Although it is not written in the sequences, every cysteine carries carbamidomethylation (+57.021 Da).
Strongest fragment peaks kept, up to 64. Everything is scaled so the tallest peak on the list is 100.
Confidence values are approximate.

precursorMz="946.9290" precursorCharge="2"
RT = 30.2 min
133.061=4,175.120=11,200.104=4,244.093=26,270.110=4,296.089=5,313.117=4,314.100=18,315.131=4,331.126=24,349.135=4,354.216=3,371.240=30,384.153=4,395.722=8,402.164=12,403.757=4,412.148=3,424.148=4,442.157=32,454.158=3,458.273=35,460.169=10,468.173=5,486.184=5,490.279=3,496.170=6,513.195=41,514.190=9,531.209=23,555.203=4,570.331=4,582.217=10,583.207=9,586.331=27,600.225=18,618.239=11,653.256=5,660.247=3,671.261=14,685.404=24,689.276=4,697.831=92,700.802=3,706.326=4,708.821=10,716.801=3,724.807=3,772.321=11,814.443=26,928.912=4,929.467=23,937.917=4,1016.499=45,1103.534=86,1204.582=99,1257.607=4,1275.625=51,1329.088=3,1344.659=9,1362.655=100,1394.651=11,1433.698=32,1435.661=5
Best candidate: ESDQASATSSDEVQSPVR (confidence 0.99)
Chemical formula: C74H121N23O35 | Theoretical neutral mass: 1891.8395 Da | Error: +2.1 ppm | Bonds covered: 13 of 17 | Order taken from the database: E1-Q4, P16-V17
Peak identities: 175.120 [y1] | 200.104 [int QA] | 244.093 [int DQ] | 313.117 [int SDQ-H2O] | 314.100 [b3-H2O] | 315.131 [int DQA] | 331.126 [int SDQ] | 354.216 [y3-NH3] | 371.240 [y3] | 402.164 [int SDQA] | 442.157 [b4-H2O] | 458.273 [y4] | 460.169 [b4] | 513.195 [b5-H2O] | 531.209 [b5] | 586.331 [y5] | 600.225 [b6-H2O] | 618.239 [b6] | 671.261 [b7-H2O] | 685.404 [y6] | 689.276 [b7] | 772.321 [b8-H2O] | 814.443 [y7] | 929.467 [y8] | 937.917 [prec-H2O^2] | 1016.499 [y9] | 1103.534 [y10] | 1204.582 [y11] | 1257.607 [y12-H2O] | 1275.625 [y12] | 1362.655 [y13] | 1433.698 [y14]

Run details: Sample origin: Homo sapiens. The technique used to fragment the peptides was HCD.